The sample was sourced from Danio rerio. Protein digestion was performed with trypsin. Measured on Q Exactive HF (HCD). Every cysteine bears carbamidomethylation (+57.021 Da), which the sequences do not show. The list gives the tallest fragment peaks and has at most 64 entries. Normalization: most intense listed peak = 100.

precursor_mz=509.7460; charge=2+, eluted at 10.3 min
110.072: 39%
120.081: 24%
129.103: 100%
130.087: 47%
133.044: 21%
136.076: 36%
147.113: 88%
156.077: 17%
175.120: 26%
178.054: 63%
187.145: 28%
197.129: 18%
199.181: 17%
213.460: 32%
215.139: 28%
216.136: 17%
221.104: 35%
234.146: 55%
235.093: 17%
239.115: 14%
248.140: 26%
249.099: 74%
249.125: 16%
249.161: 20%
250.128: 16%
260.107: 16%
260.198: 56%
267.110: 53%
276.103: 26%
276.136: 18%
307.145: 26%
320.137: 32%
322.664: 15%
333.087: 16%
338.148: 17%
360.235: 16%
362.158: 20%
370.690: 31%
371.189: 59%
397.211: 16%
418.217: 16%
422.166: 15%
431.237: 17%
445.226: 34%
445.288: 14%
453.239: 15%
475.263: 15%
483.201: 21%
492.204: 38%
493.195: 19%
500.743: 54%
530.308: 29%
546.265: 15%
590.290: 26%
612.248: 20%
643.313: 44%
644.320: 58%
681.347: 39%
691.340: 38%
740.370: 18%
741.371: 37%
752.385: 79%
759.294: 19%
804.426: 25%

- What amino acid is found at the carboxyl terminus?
  Lysine, written K.

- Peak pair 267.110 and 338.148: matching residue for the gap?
  A gap of 71.038 fits alanine (A), residue mass 71.037.

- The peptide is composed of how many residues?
  8 residues.

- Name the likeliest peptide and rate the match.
    EHAYEEIK [99%]

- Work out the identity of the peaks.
  y(1) 147.113; y(2) 260.198; y(5) 681.347; y(6) 752.385; y(7)^2+ 445.226; b(2) 267.110; b(3) 338.148; b(6) 759.294; y(1)-18 129.103; y(1)-17 130.087; b(2)-18 249.099; b(3)-18 320.137; b(4)-18 483.201; b(5)-18 612.248; a(2) 239.115; precursor-18^2+ 500.743; int(AYEE) 493.195; immonium H 110.072; immonium Y 136.076

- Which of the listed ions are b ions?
  b2, b3 and b6.

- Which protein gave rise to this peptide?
  Cytidine monophosphate-N-acetylneuraminic acid hydroxylase (cmah, Q6GML1), residues 509 to 516.

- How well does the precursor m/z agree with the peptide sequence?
  The calculated value is m/z 509.7456, and the resulting error is +0.7 ppm.